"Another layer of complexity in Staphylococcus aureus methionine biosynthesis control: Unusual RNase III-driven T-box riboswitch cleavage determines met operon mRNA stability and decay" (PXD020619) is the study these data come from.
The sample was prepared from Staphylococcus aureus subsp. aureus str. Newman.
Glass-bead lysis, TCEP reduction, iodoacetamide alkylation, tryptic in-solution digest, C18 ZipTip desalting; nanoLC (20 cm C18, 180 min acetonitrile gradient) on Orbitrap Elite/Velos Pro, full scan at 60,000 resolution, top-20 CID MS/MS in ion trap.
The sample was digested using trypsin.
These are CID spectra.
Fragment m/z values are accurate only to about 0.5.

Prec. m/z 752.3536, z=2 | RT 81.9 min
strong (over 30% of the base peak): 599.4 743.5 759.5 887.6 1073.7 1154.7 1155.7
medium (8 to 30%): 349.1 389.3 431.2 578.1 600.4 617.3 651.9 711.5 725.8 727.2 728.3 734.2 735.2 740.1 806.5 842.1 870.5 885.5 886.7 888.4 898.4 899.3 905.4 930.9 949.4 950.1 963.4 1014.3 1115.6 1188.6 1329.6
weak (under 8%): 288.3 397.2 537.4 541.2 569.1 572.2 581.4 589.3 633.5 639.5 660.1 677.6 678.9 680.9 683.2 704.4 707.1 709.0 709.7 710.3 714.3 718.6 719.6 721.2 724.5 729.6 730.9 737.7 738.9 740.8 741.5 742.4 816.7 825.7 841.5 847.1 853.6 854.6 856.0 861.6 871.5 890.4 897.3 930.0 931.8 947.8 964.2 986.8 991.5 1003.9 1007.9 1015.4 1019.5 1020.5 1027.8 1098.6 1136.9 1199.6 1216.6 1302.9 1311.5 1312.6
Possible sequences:
1) SNNDWQC(cam)PLTIR 0.99
Chemical formula: C63H98N20O21S; Theoretical neutral mass: 1502.6936 Da; Error: -0.6 ppm; Matched intensity: 45%; Bonds covered: 9 of 11; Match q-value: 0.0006; Taxon: Staphylococcus aureus; Order not fixed by the main ion series: S1-N2, P8-L9
Peak assignments:
y3: 389.3
y5: 599.4
y6: 759.5
y7: 887.6
y8: 1073.7
y8^2: 537.4
y9: 1188.6
y10^2: 651.9
b4: 431.2
b5: 617.3
b7: 905.4
b9: 1115.6
b10: 1216.6
b11: 1329.6
y5-18: 581.4
y6-18: 741.5
y7-17: 870.5
b6-17: 728.3
b9-17: 1098.6
b10-17: 1199.6
a5: 589.3
prec-18^2: 743.5
y5 iso1: 600.4
y6-18 iso1: 742.4
y7-17 iso1: 871.5